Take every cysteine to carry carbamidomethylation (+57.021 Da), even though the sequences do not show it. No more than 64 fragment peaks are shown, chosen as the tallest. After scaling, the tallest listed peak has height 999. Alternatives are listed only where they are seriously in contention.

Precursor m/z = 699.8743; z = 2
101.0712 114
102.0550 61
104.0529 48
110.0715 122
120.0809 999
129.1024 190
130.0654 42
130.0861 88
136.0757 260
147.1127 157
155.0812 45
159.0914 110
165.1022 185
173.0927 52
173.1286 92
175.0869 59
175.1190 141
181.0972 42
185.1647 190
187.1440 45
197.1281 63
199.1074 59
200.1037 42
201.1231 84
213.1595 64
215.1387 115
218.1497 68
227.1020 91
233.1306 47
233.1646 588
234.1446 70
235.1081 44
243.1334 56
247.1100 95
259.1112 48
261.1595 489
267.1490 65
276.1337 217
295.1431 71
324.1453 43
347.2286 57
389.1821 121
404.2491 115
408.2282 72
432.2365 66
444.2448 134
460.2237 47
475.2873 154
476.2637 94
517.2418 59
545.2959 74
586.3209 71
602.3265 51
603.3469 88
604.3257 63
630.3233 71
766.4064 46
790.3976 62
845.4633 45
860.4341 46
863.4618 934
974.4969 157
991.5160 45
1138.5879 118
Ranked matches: {"LFFQPYQAGLSK": "99%"}
Mods: none
Calculated mass: 1397.7343 Da
Mass error: -0.2 ppm
Bonds covered: 10 of 11
Source protein: Ubiquitin-like modifier-activating enzyme 5 (Uba5, Q8VE47)
Residues: 114-125
Observed mass: 1397.734 Da
Order taken from the database: L1-F2
Fragment assignments:
101.0712 114 immonium Q
102.0550 61 unknown
104.0529 48 unknown
110.0715 122 unknown
120.0809 999 immonium F
129.1024 190 y1-H2O
130.0654 42 unknown
130.0861 88 y1-NH3
136.0757 260 immonium Y
147.1127 157 y1
155.0812 45 unknown
159.0914 110 unknown
165.1022 185 unknown
173.0927 52 unknown
173.1286 92 int LS-CO
175.0869 59 unknown
175.1190 141 unknown
181.0972 42 unknown
185.1647 190 unknown
187.1440 45 unknown
197.1281 63 unknown
199.1074 59 unknown
200.1037 42 int QA
201.1231 84 int LS
213.1595 64 unknown
215.1387 115 unknown
218.1497 68 unknown
227.1020 91 unknown
233.1306 47 unknown
233.1646 588 a2
234.1446 70 y2
235.1081 44 unknown
243.1334 56 unknown
247.1100 95 unknown
259.1112 48 unknown
261.1595 489 b2
267.1490 65 int FF-CO
276.1337 217 int FQ
295.1431 71 int FF
324.1453 43 unknown
347.2286 57 y3
389.1821 121 int QPY
404.2491 115 y4
408.2282 72 b3
432.2365 66 y8^2
444.2448 134 unknown
460.2237 47 unknown
475.2873 154 y5
476.2637 94 unknown
517.2418 59 int QPYQ
545.2959 74 unknown
586.3209 71 y6-NH3
602.3265 51 unknown
603.3469 88 y6
604.3257 63 unknown
630.3233 71 int PYQAGL
766.4064 46 y7
790.3976 62 unknown
845.4633 45 unknown
860.4341 46 unknown
863.4618 934 y8
974.4969 157 y9-NH3
991.5160 45 y9
1138.5879 118 y10

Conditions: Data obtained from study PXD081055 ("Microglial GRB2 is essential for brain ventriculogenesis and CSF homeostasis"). Sample from Mus musculus. Sample conditions: material: whole brain; genotype: wild type (Grb2 fl/fl control). Protein digestion was performed with trypsin. The spectra come from Q Exactive Plus, and fragmentation was by HCD.